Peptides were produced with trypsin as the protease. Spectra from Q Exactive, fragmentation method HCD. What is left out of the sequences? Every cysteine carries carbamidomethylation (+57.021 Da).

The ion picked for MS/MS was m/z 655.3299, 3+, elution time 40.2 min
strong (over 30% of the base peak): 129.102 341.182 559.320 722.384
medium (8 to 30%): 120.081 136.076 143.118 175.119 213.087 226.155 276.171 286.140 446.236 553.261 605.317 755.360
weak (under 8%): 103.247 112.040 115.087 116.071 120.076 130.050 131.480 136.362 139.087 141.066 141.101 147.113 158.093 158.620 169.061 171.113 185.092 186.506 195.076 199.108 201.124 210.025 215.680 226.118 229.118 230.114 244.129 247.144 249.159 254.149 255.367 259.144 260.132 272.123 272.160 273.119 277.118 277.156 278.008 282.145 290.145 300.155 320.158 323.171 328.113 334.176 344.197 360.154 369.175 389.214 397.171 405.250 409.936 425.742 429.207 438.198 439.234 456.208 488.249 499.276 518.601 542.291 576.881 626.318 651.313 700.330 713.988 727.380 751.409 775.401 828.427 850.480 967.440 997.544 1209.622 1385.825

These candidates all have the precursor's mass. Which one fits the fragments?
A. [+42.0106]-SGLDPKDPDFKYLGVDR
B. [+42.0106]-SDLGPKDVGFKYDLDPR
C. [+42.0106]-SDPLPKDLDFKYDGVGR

Option A. b and y ions matched: 17 for A, 6 for B and 2 for C.

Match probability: 99%
Peak labels:
* 120.081 = Imm-F
* 130.050 = b1
* 136.076 = Imm-Y
* 143.118 = int GL-CO
* 158.093 = y1-NH3
* 169.061 = b2-H2O
* 171.113 = int GL
* 175.119 = y1
* 185.092 = int DP-CO
* 201.124 = int LD-CO
* 213.087 = int DP
* 226.155 = int PK
* 229.118 = int LD
* 244.129 = int KD
* 249.159 = int YL-CO
* 272.123 = int GVD
* 272.160 = a3
* 273.119 = y2-NH3
* 276.171 = int FK
* 277.156 = int YL
* 282.145 = b3-H2O
* 286.140 = int GLD
* 290.145 = y2
* 300.155 = b3
* 328.113 = int DPD
* 334.176 = int YLG
* 341.182 = int DPK
* 360.154 = int PDF
* 369.175 = b7-H2O 2+
* 389.214 = y3
* 397.171 = b4-H2O
* 405.250 = int KYL
* 425.742 = y7 2+
* 429.207 = y4-NH3
* 439.234 = int FKY
* 446.236 = y4
* 456.208 = int DPKD
* 488.249 = int PDFK
* 499.276 = y8 2+
* 542.291 = y5-NH3
* 553.261 = int PKDPD
* 559.320 = y5
* 605.317 = y10 2+
* 651.313 = int PDFKY
* 700.330 = int PKDPDF
* 722.384 = y6
* 755.360 = b7
* 775.401 = y13 2+
* 850.480 = y7
* 967.440 = b9
* 997.544 = y8
* 1209.622 = y10